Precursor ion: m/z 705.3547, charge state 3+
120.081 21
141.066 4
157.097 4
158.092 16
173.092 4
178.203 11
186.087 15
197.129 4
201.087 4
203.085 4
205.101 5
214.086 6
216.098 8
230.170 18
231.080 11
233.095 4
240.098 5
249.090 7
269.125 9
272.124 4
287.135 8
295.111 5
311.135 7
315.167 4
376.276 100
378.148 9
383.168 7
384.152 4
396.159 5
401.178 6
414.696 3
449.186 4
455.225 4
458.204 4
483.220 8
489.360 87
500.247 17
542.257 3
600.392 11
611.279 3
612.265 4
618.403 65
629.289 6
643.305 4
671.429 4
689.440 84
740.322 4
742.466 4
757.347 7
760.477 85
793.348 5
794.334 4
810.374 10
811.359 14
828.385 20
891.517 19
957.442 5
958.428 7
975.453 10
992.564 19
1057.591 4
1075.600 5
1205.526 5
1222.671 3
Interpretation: NATNVEQAFM[Oxidation]TMAAEIK[TMT6plex] [secure, 99%]
Modified residues: oxidation on M10 and a TMT 6/10/11-plex tag on K17
Chemical formula: C87[13C]4H149N22[15N]O30S2
Calculated monoisotopic mass: 2113.0387 Da
Backbone bonds with an ion: 15 of 16
Source protein: Ras-related protein Rab-1B (Rab1b, Q9D1G1)
Organism: Mus musculus
Measured neutral mass: 2113.042 Da
Ions assigned: 376.28 y1; 489.36 y2; 618.40 y3; 689.44 y4; 760.48 y5; 891.52 y6; 992.56 y7; 186.09 b2; 287.14 b3; 401.18 b4; 500.25 b5; 629.29 b6; 757.35 b7; 828.39 b8; 975.45 b9; 600.39 y3-H2O; 671.43 y4-H2O; 742.47 y5-H2O; 1075.60 y8-CH4SO; 1222.67 y9-CH4SO; 269.13 b3-H2O; 383.17 b4-H2O; 384.15 b4-NH3; 483.22 b5-NH3; 611.28 b6-H2O; 612.27 b6-NH3; 740.32 b7-NH3; 810.37 b8-H2O; 811.36 b8-NH3; 957.44 b9-H2O; 958.43 b9-NH3; 1205.53 b11-H2O; 158.09 a2; 173.09 AT internal; 201.09 AE internal; 203.09 MA internal; 205.10 TM-CO internal; 216.10 TN internal; 231.08 M[Oxidation]T-H2O internal; 233.10 TM internal; 249.09 M[Oxidation]T internal; 272.12 AAE internal; 295.11 FM[Oxidation] internal; 315.17 TNV internal; 378.15 FM[Oxidation]T-H2O internal; 396.16 FM[Oxidation]T internal; 120.08 imm(F); 230.17 tag ion

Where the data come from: The sample derives from Mus musculus. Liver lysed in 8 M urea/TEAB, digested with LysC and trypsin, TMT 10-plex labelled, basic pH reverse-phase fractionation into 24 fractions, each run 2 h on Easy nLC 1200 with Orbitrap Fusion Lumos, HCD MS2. Sample conditions: run type: fraction series; material: liver; genotype: Hlcs floxed; time: 24 h fasted; tmt mix: eGFP-injected control and iCre-injected Hlcs liver knockout; fraction: 14. Digestion of the proteins employed trypsin. Mass spectrometer: Orbitrap Fusion Lumos. Fragmentation method: HCD.